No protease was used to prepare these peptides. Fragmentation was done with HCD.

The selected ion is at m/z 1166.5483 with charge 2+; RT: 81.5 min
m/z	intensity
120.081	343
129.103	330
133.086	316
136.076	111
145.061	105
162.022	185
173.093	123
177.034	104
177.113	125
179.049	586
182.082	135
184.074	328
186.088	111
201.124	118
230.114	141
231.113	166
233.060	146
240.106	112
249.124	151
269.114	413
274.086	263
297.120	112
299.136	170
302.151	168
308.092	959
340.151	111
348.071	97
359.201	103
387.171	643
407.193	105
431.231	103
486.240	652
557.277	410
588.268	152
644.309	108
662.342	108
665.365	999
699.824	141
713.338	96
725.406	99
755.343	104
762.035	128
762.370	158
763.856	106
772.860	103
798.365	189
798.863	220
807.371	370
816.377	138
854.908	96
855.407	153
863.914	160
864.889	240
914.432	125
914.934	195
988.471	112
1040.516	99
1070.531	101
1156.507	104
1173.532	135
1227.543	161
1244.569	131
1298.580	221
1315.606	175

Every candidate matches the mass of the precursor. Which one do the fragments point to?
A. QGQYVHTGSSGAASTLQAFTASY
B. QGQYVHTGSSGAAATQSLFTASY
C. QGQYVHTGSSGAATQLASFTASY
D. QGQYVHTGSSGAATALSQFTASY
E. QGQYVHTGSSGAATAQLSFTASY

Candidate B, QGQYVHTGSSGAAATQSLFTASY.

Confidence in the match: 0.99
Peak labels: 120.08: Imm-F, 136.08: Imm-Y, 182.08: y1+, 186.09: b2+, 269.11: y2+, 297.12: b3-NH3+, 340.15: y3+, 407.19: internal FTAS, 588.27: y5+, 699.82: b15-H2O++, 713.34: b6+, 763.86: b16-H2O++, 772.86: b16++, 807.37: b17-H2O++, 816.38: b17++, 863.91: b18-H2O++, 988.47: b20-NH3++, 1156.51: b12-NH3+, 1173.53: b12+, 1227.54: b13-NH3+, 1244.57: b13+, 1298.58: b14-NH3+, 1315.61: b14+